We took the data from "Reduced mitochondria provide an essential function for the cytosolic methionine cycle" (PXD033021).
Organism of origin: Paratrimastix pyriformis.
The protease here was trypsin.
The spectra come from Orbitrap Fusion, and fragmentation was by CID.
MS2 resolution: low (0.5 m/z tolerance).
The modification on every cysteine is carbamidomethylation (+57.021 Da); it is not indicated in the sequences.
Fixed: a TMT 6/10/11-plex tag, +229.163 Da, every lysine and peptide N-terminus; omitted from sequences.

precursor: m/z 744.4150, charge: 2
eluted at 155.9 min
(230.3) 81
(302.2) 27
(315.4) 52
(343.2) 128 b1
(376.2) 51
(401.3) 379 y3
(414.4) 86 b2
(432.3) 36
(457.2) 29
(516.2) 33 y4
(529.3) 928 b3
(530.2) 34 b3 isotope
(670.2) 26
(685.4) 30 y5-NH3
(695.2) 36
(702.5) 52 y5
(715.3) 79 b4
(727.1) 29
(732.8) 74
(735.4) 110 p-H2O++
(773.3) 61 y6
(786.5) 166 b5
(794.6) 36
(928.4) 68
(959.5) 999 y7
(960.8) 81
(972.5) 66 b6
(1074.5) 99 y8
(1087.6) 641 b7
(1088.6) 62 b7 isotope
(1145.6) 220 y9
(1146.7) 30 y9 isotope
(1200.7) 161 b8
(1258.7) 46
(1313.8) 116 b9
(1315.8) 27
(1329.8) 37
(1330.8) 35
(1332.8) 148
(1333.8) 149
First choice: LADWAWDLIR (prob. 0.99)
Modified residues: only the fixed ones
Molecular formula: C68[13C]4H107N16[15N]O17
Taxon: Paratrimastix pyriformis
Precursor neutral mass: 1486.815 Da